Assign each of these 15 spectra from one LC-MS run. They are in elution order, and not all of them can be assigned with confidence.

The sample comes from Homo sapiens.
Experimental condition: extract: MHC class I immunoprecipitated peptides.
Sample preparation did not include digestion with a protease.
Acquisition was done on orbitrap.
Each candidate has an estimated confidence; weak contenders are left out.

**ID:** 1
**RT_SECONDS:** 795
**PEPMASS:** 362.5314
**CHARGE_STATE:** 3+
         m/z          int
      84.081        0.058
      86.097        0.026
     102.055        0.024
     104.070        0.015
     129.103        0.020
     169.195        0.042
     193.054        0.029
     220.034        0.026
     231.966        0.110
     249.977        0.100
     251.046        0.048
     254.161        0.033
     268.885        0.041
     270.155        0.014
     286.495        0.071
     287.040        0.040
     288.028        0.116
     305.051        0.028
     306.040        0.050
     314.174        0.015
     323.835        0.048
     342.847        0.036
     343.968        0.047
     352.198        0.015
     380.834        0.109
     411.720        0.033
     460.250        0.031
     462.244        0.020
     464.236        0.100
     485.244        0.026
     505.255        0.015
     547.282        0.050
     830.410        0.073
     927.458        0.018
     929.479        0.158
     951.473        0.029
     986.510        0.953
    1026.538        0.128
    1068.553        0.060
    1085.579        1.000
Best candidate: RPERSGREV (probable)
PTMs: none
Monoisotopic mass: 1084.5738 Da
Matched intensity: 36%
Protein match: SAFB-like transcription modulator (SLTM, Q9NWH9)
Precursor neutral mass: 1084.572 Da
Peaks accounted for:
  1085.58 precursor
  929.48 y8
  547.28 y5
  254.16 b2
  411.72 b7-NH3(2+)
  460.25 y4
  951.47 b8-NH3
  102.06 imm. E
  352.20 y6(2+)
  270.16 b4(2+)

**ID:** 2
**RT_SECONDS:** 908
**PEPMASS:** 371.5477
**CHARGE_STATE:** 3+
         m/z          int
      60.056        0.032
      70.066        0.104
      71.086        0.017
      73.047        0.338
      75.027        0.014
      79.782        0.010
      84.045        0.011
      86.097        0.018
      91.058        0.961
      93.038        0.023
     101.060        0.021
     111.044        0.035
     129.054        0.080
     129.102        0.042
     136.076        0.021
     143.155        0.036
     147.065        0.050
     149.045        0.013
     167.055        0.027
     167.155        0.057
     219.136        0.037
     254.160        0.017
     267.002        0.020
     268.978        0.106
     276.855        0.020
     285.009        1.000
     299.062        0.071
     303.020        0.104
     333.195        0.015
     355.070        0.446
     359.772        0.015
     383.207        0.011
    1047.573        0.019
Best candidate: unassigned
Precursor neutral mass: 1111.621 Da

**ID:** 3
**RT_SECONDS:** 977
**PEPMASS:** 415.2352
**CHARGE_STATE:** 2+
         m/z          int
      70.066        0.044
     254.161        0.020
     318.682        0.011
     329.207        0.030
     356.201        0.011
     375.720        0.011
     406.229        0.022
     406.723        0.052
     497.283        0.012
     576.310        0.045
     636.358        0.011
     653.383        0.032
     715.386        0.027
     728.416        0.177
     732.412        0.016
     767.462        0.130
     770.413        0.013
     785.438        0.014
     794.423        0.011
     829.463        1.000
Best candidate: PRSGVRGT (probable)
PTMs: none
Monoisotopic mass: 828.4566 Da
Matched intensity: 77%
Protein match: DNA replication licensing factor MCM4 (MCM4, P33991)
Precursor neutral mass: 828.456 Da
Peaks accounted for:
  829.46 precursor
  406.72 precursor-NH3(2+)
  576.31 y6
  70.07 imm. P
  653.38 b6
  715.39 y7-NH3
  406.23 precursor-H2O(2+)
  254.16 b2
  732.41 y7
  497.28 b5
  318.68 b6-NH3(2+)
  636.36 b6-NH3

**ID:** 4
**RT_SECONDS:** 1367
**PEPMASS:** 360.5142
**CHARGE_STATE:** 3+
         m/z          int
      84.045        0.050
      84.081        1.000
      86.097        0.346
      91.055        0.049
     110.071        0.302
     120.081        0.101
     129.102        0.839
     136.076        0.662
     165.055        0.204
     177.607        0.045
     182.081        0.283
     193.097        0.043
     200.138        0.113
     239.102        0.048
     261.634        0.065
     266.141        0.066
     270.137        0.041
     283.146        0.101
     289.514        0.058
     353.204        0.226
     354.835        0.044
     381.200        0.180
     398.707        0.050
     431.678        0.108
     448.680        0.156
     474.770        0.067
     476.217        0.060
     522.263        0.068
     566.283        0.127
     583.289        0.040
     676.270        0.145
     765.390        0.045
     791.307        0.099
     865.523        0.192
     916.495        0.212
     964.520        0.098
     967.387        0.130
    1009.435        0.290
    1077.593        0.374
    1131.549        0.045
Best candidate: KFKANDHGY (probable)
PTMs: none
Monoisotopic mass: 1078.5196 Da
Matched intensity: 37%
Protein match: Endothelin receptor type B (EDNRB, P24530)
Precursor neutral mass: 1078.521 Da
Peaks accounted for:
  84.08 imm. K-NH3
  136.08 imm. Y
  110.07 imm. H
  182.08 y1
  676.27 y6
  120.08 imm. F
  476.22 y8(2+)
  239.10 y2
  354.84 precursor-NH3(3+)

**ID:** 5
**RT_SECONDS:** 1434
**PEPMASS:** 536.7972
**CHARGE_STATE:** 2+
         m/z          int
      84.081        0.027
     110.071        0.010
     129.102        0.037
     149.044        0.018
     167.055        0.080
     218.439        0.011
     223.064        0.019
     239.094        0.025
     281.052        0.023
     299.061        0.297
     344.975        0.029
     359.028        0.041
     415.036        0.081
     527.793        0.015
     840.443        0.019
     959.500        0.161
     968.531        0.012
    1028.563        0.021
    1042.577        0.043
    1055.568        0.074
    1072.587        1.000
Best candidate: none found
Precursor neutral mass: 1071.580 Da

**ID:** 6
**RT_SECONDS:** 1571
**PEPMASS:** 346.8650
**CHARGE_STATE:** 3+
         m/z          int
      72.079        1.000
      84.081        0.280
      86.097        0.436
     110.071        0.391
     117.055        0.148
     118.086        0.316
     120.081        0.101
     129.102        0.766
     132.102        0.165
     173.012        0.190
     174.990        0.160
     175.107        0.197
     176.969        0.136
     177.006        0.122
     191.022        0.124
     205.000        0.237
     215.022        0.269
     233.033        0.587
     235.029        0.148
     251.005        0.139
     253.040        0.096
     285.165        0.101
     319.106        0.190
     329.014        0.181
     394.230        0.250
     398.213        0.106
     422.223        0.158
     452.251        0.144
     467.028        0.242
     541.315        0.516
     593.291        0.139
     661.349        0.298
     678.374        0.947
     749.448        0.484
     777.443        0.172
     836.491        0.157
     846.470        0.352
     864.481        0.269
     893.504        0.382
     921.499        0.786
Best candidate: RIRDHVSGV (probable)
PTMs: none
Monoisotopic mass: 1037.5730 Da
Matched intensity: 56%
Protein match: DNA oxidative demethylase ALKBH2 (ALKBH2, Q6NS38)
Precursor neutral mass: 1037.573 Da
Peaks accounted for:
  72.08 imm. V
  678.37 b5
  921.50 b8
  541.32 b4
  749.45 a6
  86.10 imm. L/I
  110.07 imm. H
  893.50 a8
  846.47 b7-H2O
  118.09 y1
  661.35 b5-NH3
  864.48 b7
  175.11 y2
  777.44 b6
  452.25 b8-H2O(2+)

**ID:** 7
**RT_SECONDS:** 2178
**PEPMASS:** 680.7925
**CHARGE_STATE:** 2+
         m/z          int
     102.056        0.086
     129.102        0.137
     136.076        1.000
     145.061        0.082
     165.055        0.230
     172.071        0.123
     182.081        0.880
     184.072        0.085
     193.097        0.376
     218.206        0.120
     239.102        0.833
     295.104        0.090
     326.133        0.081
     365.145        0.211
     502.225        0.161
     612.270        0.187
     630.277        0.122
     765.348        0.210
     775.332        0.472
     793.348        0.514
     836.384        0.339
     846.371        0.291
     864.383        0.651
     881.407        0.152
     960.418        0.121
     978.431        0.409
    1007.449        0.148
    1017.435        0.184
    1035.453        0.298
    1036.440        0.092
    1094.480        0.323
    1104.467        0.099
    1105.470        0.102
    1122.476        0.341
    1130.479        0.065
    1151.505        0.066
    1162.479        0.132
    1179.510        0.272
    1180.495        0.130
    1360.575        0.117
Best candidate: ETDRAGYANGSGY (secure)
PTMs: none
Monoisotopic mass: 1359.5691 Da
Matched intensity: 86%
Protein match: Probable ATP-dependent RNA helicase DDX17 (DDX17, Q92841)
Precursor neutral mass: 1359.570 Da
Peaks accounted for:
  136.08 imm. Y
  182.08 y1
  239.10 y2
  864.38 b8
  793.35 b7
  775.33 b7-H2O
  978.43 b9
  1122.48 b11
  836.38 a8
  1094.48 a11
  1035.45 b10
  846.37 b8-H2O
  1179.51 b12
  365.15 y4-H2O
  765.35 a7
  612.27 b6-H2O
  1017.44 b10-H2O
  502.23 b4
  1007.45 a10
  1162.48 b12-NH3
  172.07 internal NG
  630.28 b6
  960.42 b9-H2O
  1360.58 precursor
  1105.47 b11-NH3
  1104.47 b11-H2O
  102.06 a1
  145.06 internal GS
  326.13 y3
  1151.51 a12
  1130.48 y11

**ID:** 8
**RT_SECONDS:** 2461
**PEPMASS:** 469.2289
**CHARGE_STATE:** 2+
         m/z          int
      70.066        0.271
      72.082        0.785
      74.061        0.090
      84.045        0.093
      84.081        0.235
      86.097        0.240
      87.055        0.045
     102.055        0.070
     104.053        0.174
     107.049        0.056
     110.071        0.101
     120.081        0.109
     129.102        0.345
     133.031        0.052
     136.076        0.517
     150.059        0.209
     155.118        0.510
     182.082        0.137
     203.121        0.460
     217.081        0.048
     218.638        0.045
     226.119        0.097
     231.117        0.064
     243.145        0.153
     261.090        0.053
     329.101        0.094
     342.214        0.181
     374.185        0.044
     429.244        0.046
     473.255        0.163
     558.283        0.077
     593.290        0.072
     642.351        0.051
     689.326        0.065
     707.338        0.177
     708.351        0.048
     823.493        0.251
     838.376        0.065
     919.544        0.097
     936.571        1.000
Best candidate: VMNKVSEM (probable)
PTMs: none
Monoisotopic mass: 936.4409 Da
Matched intensity: 41%
Protein match: Fatty acid CoA ligase Acsl3 (ACSL3, O95573)
Precursor neutral mass: 936.443 Da
Peaks accounted for:
  72.08 imm. V
  203.12 a2
  84.08 imm. K-NH3
  150.06 y1
  342.21 internal NKV
  707.34 y6
  104.05 imm. M
  473.26 b4
  84.05 imm. E-H2O
  593.29 y5
  102.06 imm. E
  689.33 y6-H2O
  838.38 y7
  231.12 b2
  261.09 y2-H2O
  429.24 internal NKVS
  87.06 imm. N
  374.19 internal MNK

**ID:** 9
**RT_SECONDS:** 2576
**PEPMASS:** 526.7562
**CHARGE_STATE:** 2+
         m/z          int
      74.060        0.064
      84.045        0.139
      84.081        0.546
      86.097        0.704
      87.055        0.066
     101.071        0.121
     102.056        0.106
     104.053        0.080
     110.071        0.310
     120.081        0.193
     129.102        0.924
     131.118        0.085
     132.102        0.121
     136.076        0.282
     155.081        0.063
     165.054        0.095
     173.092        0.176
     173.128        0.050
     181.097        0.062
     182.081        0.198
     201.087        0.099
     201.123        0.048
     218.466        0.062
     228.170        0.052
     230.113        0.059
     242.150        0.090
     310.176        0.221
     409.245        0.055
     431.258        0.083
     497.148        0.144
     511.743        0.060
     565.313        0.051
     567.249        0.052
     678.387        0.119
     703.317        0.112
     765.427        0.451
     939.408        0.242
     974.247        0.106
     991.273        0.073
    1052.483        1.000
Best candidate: none found
Precursor neutral mass: 1051.498 Da

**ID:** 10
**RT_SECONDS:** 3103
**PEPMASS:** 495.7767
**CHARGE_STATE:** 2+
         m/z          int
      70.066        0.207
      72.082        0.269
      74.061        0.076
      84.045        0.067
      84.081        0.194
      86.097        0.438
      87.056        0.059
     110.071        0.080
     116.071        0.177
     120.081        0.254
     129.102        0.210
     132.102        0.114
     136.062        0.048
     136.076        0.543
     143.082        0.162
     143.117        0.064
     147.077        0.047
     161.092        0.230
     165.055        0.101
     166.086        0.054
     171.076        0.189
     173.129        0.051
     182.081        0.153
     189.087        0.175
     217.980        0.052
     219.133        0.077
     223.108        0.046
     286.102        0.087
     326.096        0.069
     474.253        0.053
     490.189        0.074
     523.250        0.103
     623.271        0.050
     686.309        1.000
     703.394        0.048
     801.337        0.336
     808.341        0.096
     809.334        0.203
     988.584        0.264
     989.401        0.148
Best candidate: SSLKTPGTSL (favoured)
Precursor neutral mass: 989.539 Da
Peaks accounted for:
  86.10 imm. L/I
  70.07 imm. P
  84.08 imm. K-NH3
  132.10 y1
  219.13 y2
  74.06 imm. T
  474.25 y5
  703.39 y7
  147.08 a2

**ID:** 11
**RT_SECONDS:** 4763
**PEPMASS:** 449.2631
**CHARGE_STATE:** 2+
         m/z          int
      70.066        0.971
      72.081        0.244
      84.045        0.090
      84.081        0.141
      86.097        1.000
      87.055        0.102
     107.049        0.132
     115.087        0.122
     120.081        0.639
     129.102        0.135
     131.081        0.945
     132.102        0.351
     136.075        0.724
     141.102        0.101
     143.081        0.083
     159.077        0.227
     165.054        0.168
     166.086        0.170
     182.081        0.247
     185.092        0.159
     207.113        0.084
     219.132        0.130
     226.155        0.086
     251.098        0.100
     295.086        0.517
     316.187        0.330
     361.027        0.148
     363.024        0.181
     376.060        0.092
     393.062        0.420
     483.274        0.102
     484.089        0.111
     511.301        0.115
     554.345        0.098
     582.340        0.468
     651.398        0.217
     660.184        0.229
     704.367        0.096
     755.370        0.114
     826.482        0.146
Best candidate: APKWVPSL (probable)
PTMs: none
Monoisotopic mass: 896.5120 Da
Matched intensity: 40%
Protein match: Mini-chromosome maintenance complex-binding protein (MCMBP, Q9BTE3)
Precursor neutral mass: 896.512 Da
Peaks accounted for:
  86.10 imm. L/I
  70.07 imm. P
  582.34 b5
  132.10 y1
  316.19 y3
  72.08 imm. V
  826.48 y7
  84.08 imm. K-NH3
  219.13 y2
  511.30 internal PKWV
  483.27 b4
  141.10 a2
  554.35 a5

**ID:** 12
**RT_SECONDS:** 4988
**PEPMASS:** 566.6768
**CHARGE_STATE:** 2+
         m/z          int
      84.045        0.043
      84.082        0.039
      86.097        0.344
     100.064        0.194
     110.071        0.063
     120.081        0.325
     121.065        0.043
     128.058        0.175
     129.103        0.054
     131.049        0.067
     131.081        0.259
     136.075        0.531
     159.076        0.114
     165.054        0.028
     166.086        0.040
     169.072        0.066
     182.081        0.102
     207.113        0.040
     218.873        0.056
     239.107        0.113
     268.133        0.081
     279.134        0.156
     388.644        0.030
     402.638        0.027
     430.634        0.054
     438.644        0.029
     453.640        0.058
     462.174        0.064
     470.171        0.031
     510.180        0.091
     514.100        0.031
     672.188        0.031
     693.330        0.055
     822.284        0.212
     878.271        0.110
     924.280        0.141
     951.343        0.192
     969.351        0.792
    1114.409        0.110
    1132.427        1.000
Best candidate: none found
Precursor neutral mass: 1131.339 Da

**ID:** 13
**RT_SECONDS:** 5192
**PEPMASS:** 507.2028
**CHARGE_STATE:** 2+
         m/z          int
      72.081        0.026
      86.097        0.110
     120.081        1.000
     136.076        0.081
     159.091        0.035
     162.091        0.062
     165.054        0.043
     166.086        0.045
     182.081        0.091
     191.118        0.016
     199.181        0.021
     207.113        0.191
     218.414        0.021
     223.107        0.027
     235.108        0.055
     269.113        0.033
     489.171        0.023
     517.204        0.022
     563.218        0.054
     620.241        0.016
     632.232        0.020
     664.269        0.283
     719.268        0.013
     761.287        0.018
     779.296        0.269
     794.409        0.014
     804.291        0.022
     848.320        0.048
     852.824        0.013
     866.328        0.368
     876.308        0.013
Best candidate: no confident match
Precursor neutral mass: 1012.391 Da

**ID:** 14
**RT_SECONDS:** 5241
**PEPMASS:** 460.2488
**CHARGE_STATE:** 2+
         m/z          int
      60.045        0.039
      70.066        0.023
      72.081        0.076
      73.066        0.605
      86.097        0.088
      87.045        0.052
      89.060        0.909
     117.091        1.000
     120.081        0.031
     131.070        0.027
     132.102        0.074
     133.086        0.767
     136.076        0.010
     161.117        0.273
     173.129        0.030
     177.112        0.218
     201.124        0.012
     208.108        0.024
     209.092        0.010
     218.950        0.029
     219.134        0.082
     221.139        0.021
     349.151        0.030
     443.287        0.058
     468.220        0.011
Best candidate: none found
Precursor neutral mass: 918.483 Da

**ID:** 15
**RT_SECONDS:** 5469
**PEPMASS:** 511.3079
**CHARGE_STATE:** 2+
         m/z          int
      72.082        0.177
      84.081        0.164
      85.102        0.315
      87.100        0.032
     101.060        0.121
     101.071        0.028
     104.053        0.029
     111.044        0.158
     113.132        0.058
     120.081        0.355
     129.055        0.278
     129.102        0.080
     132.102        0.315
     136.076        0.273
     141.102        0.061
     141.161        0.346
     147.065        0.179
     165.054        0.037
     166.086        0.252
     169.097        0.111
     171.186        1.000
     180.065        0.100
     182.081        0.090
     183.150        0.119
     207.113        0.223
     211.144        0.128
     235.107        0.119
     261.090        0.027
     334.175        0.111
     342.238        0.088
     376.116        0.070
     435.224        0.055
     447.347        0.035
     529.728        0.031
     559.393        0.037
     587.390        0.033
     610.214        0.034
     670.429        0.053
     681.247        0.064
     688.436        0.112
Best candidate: KFIVVTPAF (favoured)
Precursor neutral mass: 1020.601 Da
Peaks accounted for:
  120.08 imm. F
  166.09 y1
  72.08 imm. V
  84.08 imm. K-NH3
  688.44 b6
  334.18 y3
  435.22 y4
  670.43 b6-H2O
  559.39 a5
  587.39 b5